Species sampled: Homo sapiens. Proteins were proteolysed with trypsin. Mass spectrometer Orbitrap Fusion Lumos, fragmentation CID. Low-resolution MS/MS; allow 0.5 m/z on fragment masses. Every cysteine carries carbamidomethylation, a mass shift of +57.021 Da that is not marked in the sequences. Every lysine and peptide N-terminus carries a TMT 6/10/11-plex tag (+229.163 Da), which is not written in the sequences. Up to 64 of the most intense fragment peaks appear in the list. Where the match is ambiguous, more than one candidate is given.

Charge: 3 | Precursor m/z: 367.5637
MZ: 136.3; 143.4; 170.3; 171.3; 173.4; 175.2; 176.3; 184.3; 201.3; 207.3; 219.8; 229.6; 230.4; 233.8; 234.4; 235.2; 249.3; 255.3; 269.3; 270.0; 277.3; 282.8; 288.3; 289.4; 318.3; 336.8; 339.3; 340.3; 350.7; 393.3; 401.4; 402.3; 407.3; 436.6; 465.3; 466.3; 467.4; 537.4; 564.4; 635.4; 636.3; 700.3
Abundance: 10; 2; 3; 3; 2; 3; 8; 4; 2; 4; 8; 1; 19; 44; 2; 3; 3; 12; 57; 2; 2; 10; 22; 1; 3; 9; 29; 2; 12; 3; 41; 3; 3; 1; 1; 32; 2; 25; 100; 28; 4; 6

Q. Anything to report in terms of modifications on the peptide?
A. Negative.

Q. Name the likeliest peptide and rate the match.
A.
- HVAYIIR (high)

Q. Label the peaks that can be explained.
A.
* 564.4 = y4
* 269.3 = b3 2+
* 233.8 = b2 2+
* 401.4 = y3
* 466.3 = b2
* 339.3 = a1
* 635.4 = y5
* 537.4 = b3
* 288.3 = y2
* 350.7 = b4 2+
* 282.8 = y4 2+
* 136.3 = immonium Y
* 700.3 = b4
* 184.3 = b1 2+
* 636.3 = y5 isotope
* 402.3 = y3 isotope
* 175.2 = y1
* 407.3 = b5 2+
* 318.3 = y5 2+
* 467.4 = b2 isotope

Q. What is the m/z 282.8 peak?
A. The signal at m/z 282.8 is annotated y4 2+: the last 4 residues (YIIR), charge 2+.

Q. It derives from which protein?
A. Lipocalin-1 (LCN1, P31025), residues 102 to 108; the same sequence is also encoded elsewhere (other genes: 1).

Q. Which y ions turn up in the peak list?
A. y1, y2, y3, y4 and y5.

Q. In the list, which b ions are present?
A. b1, b2, b3, b4 and b5.